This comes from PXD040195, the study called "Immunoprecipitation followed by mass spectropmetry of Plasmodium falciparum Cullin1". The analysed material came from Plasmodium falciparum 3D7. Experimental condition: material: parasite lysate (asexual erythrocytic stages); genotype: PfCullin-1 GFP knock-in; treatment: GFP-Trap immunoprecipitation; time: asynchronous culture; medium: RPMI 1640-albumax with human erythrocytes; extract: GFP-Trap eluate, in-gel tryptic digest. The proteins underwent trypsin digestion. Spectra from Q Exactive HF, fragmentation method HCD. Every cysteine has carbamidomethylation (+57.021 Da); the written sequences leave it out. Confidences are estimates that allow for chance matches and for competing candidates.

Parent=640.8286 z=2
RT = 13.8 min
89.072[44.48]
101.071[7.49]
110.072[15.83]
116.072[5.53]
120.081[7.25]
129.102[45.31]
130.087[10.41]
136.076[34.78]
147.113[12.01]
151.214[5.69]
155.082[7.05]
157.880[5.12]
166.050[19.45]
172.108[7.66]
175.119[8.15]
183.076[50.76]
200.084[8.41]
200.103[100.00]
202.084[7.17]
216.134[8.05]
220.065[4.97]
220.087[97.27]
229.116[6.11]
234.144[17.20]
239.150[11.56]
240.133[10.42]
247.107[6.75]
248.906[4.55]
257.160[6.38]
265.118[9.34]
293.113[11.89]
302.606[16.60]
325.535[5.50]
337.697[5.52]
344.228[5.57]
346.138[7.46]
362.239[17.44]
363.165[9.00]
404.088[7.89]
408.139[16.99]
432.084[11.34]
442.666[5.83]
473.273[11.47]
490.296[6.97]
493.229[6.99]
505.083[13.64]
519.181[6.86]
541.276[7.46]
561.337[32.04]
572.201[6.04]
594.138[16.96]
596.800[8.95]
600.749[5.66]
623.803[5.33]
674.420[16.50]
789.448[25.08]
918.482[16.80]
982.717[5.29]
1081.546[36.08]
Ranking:
  AQYEDIAQKSK, 0.99
Mods: none
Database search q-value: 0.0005
Source protein: Keratin, type II cytoskeletal 1 (KRT1, P04264)
Position in protein: 356-366
Organism: Homo sapiens
Measured neutral mass: 1279.643 Da
Annotation:
101.071: immonium Q
129.102: y1-H2O
130.087: y1-NH3
136.076: immonium Y
147.113: y1
172.108: a2
183.076: b2-NH3
200.103: b2
216.134: y2-H2O
229.116: int DI
234.144: y2
257.160: int QK
265.118: int YE-CO
293.113: int YE
344.228: y3-H2O
346.138: b3-NH3
362.239: y3
363.165: b3
408.139: int YED
473.273: y4-NH3
490.296: y4
541.276: y9++
561.337: y5
596.800: y10-NH3++
674.420: y6
789.448: y7
918.482: y8
1081.546: y9